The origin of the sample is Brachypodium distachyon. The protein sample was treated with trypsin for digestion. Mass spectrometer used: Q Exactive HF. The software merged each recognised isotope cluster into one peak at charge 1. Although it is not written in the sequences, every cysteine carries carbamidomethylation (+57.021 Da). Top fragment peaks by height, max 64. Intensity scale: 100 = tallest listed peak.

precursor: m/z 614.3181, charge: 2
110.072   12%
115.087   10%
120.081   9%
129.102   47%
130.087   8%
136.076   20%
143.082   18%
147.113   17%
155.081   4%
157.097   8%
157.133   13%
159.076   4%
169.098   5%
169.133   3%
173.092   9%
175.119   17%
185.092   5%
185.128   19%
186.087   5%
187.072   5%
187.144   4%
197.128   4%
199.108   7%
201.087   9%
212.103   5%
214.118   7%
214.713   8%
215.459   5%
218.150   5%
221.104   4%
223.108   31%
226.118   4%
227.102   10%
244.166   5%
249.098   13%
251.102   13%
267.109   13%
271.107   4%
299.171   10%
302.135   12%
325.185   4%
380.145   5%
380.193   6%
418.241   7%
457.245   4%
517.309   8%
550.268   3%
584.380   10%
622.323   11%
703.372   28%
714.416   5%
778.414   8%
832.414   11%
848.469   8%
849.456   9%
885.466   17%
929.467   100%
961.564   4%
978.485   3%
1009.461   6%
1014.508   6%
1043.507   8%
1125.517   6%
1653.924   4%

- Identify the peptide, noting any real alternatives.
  {"LANPEGEVATAR": "very strong"}

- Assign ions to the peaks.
  157.133: a2; 175.119: y1; 185.128: b2; 299.171: b3; 418.241: y4; 517.309: y5; 703.372: y7; 832.414: y8; 929.467: y9; 1043.507: y10